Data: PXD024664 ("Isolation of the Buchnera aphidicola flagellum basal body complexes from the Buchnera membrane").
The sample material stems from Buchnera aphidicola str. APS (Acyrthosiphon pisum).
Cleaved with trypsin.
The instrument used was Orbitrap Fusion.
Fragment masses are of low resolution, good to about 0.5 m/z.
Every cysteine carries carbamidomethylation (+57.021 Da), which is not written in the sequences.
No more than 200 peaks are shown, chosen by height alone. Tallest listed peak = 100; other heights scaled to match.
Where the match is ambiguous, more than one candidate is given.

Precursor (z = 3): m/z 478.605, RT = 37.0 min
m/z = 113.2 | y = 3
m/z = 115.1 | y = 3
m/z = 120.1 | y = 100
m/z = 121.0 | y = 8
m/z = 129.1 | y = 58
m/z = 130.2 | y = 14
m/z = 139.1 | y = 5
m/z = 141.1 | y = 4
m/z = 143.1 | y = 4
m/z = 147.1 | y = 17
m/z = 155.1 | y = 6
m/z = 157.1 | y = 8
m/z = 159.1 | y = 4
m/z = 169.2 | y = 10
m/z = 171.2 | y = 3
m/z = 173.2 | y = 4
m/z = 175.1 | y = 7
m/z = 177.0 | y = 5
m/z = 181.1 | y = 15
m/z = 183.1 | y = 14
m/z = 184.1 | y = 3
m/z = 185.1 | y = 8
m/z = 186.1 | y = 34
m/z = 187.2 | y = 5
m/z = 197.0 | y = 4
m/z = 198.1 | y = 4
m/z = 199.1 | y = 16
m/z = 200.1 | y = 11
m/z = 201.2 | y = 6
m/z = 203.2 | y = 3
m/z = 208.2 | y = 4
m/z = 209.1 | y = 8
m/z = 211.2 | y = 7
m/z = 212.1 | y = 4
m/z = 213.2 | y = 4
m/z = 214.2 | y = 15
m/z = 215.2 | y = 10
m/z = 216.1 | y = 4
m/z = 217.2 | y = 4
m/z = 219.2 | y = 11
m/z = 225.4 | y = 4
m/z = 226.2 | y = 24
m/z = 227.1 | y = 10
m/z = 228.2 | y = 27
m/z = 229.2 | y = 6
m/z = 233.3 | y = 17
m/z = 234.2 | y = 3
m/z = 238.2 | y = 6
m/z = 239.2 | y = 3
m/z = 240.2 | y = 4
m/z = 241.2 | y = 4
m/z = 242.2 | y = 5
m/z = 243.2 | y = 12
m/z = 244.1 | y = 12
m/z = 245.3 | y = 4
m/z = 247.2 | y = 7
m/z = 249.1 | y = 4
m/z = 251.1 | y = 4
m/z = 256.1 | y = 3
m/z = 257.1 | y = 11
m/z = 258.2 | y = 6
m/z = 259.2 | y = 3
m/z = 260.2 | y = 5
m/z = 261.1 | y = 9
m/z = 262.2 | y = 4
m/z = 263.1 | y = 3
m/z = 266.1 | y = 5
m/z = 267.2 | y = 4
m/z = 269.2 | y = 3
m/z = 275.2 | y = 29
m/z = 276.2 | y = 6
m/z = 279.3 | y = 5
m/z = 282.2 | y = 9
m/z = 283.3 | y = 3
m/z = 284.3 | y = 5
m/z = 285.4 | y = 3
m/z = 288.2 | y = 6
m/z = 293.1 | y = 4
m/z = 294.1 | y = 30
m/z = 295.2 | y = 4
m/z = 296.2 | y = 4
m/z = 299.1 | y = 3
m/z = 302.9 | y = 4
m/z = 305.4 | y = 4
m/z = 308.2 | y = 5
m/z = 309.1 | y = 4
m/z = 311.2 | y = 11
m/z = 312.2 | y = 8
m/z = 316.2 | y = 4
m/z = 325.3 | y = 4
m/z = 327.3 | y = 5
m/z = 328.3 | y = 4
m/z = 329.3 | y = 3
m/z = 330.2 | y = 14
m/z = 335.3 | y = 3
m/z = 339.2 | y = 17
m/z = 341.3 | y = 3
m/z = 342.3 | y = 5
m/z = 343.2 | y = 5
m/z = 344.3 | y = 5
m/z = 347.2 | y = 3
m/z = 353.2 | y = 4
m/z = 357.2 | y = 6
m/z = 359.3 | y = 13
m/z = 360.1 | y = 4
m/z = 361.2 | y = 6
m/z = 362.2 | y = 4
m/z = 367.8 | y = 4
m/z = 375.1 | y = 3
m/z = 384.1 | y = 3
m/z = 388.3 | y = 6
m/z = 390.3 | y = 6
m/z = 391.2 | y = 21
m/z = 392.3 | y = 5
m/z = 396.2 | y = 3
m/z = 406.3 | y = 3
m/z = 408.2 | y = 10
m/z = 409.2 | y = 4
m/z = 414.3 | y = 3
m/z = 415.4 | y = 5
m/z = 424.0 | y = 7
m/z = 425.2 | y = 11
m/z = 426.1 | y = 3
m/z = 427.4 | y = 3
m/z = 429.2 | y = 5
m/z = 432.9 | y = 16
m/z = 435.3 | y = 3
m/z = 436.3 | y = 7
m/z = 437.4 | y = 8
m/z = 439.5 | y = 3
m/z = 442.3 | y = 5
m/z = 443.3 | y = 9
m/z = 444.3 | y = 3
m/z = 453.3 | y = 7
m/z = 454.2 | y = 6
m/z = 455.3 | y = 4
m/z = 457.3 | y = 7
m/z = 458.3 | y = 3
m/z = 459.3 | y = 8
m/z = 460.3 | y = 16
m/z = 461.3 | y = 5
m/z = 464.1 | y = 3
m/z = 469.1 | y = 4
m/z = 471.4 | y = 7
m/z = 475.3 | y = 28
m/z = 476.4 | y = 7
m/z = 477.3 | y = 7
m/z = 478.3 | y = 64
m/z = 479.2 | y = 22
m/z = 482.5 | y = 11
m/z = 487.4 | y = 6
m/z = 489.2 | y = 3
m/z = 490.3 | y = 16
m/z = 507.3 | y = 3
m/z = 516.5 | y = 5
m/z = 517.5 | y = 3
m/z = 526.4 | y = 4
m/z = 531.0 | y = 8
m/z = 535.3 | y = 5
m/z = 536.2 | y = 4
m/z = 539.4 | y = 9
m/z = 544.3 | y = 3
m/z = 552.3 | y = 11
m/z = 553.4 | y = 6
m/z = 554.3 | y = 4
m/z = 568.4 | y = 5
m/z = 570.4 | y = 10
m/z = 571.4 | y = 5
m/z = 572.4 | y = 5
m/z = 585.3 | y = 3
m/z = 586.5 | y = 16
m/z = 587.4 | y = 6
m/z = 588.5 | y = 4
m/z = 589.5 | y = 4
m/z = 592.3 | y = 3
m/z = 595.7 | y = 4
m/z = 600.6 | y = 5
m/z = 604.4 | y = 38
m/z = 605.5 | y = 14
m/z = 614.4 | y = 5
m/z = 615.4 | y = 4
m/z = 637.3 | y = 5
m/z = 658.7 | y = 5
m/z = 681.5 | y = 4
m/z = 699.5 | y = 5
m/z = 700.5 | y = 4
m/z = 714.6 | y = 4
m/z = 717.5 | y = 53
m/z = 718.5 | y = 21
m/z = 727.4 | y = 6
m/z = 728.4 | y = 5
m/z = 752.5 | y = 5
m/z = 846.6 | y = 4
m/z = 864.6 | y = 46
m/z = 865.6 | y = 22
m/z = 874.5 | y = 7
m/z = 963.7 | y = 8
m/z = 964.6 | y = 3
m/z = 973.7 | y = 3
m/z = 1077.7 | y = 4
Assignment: ENLNVFLESIKK, 99%
PTMs: none; Chemical formula: C65H108N16O20; Bond coverage: 9 of 11; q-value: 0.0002; Protein match: Large ribosomal subunit protein uL1 (rplA, P57149); Residues: 187-198
Peak labels: 120.1 [immonium F] | 129.1 [y1-H2O] | 717.5 [y6] | 864.6 [y7] | 604.4 [y5] | 275.2 [y2] | 475.3 [y4] | 226.2 [b2-H2O] | 865.6 [y7 M+1] | 718.5 [y6 M+1] | 147.1 [y1] | 339.2 [b3-H2O] | 586.5 [y5-H2O] | 432.9 [y7^2+] | 605.5 [y5 M+1] | 359.3 [y6^2+ or b6^2+] | 552.3 [b5-H2O] | 482.5 [y8^2+] | 570.4 [b5] | 539.4 [y9^2+] | 443.3 [a4] | 963.7 [y8] | 476.4 [y4 M+1] | 388.3 [y3] | 357.2 [b3] | 1077.7 [y9] | 964.6 [y8 M+1]